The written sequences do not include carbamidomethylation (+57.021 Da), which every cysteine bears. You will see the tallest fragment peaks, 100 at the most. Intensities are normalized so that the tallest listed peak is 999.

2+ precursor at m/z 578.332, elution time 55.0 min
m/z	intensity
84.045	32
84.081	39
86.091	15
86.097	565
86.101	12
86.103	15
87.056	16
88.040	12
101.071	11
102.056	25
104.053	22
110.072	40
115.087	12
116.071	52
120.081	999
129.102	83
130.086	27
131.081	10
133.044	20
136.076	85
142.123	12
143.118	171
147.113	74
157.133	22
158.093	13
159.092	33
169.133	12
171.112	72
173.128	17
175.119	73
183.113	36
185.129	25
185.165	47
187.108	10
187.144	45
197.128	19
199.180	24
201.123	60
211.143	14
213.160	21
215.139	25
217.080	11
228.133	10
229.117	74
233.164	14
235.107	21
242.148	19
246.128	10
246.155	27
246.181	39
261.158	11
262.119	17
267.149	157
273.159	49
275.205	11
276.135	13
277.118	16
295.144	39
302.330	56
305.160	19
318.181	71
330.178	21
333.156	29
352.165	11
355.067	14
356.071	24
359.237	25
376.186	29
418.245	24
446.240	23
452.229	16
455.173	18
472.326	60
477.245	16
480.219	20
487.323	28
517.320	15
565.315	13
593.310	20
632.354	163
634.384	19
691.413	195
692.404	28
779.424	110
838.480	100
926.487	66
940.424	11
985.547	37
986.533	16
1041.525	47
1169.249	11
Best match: GLFFGFGAIVK, very strong, 99%
Modified residues: none | Calculated mass: 1154.6488 Da | Share of listed intensity explained: 61% | Observed mass: 1154.649 Da
Labelled peaks: 120.08 = immonium F, 86.10 = immonium L/I, 691.41 = y7, 143.12 = a2, 267.15 = int. FF-CO, 838.48 = y8, 129.10 = y1-H2O, 147.11 = y1, 171.11 = b2, 318.18 = b3, 185.17 = int. IV-CO, 84.08 = immonium K-NH3, 295.14 = int. FF, 246.18 = y2, 985.55 = y9, 333.16 = int. GFGA, 487.32 = y5, 130.09 = y1-NH3, 185.13 = int. AI, 157.13 = int. AI-CO, 213.16 = int. IV, 242.15 = int. GAI, 262.12 = int. GFG, 233.16 = int. LF-CO, 276.14 = int. FGA, 261.16 = int. LF, 352.17 = int. FFG

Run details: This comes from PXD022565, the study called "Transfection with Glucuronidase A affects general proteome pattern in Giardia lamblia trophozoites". Sample: Giardia duodenalis assemblage B. Enzyme: trypsin. Spectra were acquired by HCD fragmentation; the instrument was Q Exactive HF.